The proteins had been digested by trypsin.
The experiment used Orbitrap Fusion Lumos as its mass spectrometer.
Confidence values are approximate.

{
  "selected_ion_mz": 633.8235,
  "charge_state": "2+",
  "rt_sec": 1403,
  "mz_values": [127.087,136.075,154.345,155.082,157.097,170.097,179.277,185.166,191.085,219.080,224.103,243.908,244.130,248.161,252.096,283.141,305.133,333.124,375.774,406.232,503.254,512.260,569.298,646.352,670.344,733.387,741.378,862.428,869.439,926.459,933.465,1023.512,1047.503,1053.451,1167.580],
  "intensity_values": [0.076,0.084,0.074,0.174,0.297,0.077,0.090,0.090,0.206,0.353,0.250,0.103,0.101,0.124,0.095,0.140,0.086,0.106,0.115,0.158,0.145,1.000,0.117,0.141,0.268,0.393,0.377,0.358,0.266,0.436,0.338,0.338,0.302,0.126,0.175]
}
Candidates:
1. VGSPGQATYSATK	99%
Formula: C54H87N15O20 | Calculated monoisotopic mass: 1265.6252 Da | Backbone bonds with an ion: 10 of 12 | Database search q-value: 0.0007 | Observed mass: 1265.632 Da | Residues the ladder does not order: S10-A11, T12-K13
Labelled peaks: y10++ 512.260, y9+ 926.459, y7+ 741.378, y10+ 1023.512, b2+ 157.097, y6+ 670.344, y8+ 869.439, y12+ 1167.580, int PG 155.082, y4+ 406.232, y10-H2O++ 503.254, int PGQ 283.141, y2+ 248.161, y5+ 569.298, b3+ 244.130, imm(Y) 136.075, int PG-CO 127.087